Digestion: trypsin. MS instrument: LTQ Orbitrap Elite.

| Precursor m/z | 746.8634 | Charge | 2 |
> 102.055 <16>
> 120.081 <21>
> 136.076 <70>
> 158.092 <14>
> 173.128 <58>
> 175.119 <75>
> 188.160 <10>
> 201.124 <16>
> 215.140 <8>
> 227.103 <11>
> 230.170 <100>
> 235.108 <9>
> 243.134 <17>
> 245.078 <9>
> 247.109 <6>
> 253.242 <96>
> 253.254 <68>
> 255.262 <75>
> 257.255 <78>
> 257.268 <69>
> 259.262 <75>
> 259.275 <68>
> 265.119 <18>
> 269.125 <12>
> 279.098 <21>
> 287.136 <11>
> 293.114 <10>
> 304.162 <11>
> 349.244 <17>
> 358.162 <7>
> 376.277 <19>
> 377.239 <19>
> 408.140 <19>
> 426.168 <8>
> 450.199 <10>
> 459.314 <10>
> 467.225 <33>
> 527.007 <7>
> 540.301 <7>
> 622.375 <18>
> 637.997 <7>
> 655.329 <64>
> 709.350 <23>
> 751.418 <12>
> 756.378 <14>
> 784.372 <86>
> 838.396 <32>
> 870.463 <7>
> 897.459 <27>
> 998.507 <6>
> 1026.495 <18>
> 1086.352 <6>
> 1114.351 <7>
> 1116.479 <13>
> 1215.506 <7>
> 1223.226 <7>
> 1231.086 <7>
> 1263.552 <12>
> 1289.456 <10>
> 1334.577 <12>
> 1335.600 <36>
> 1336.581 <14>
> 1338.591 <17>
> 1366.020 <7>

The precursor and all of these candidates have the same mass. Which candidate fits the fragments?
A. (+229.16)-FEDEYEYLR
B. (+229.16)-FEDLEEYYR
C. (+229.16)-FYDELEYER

Option C, (+229.16)-FYDELEYER. Looking at matched b and y ions, we get 3 for A, 3 for B and 12 for C.

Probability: 0.99
Peak assignments:
102.06 → imm E
120.08 → imm F
136.08 → imm Y
158.09 → y1-NH3+
175.12 → y1+
230.17 → whole tag
287.14 → y2-NH3+
304.16 → y2+
349.24 → a1+
358.16 → internal DEL
377.24 → b1+
408.14 → internal YDE
450.20 → y3-NH3+
467.23 → y3+
540.30 → b2+
655.33 → b3+
709.35 → y5+
756.38 → a4+
784.37 → b4+
838.40 → y6+
897.46 → b5+
998.51 → a6+
1026.50 → b6+
1116.48 → y8+